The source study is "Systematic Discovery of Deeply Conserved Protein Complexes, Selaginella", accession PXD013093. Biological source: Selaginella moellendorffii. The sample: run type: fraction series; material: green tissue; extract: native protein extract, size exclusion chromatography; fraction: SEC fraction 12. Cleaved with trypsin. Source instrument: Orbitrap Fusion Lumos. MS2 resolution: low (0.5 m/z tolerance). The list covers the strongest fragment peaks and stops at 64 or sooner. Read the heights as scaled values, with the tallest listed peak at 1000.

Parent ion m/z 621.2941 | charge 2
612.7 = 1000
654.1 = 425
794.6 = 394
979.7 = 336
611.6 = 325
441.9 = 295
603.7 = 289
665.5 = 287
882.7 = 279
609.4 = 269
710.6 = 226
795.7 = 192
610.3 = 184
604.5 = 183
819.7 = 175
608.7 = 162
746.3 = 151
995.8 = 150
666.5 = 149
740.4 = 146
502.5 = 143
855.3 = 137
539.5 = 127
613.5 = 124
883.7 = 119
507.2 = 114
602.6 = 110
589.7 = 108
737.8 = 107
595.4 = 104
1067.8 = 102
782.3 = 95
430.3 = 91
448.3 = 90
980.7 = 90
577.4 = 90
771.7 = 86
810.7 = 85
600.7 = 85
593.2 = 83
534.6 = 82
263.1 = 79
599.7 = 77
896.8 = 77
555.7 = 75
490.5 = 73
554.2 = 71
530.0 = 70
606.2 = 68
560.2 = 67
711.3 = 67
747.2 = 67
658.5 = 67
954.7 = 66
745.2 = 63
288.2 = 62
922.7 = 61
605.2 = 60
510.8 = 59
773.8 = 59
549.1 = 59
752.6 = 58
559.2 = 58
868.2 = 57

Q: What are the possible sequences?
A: FDGQEYDVIR
Estimated probability: 99%

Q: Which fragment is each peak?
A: {"b2": 263.1, "y2": 288.2, "b4-H2O": 430.3, "b4": 448.3, "y8++": 490.5, "y4": 502.5, "b5-H2O": 559.2, "b5-NH3": 560.2, "b5": 577.4, "precursor-H2O++": 612.7, "y5": 665.5, "y5 13C": 666.5, "b6": 740.4, "y6": 794.6, "y6 13C": 795.7, "b7": 855.3, "y7": 922.7, "b8": 954.7, "y8": 979.7, "y8 13C": 980.7, "b9": 1067.8}

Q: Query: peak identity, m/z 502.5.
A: mz=502.5; ion=y4; description=the last 4 residues (DVIR), charge 1+